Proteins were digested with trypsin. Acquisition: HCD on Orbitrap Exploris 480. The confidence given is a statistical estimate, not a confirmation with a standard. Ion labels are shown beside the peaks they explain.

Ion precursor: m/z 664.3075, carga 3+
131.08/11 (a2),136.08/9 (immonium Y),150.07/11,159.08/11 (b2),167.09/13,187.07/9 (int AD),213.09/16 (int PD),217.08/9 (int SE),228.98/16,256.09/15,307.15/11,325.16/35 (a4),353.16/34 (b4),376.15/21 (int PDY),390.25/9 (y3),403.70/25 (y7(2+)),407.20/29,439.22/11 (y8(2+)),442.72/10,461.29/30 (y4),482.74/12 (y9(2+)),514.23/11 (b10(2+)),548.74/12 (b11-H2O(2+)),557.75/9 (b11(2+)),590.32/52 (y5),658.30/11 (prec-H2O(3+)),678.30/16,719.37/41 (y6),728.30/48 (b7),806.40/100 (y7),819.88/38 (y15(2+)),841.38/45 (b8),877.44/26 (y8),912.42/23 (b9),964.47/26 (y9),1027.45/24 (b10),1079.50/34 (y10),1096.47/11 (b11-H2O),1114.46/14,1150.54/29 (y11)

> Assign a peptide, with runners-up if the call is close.
GTGHPDYIADSASEEASRK 0.99

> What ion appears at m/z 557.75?
The identity of the m/z 557.75 peak is b11(2+): the first 11 residues (GTGHPDYIADS), charge 2+.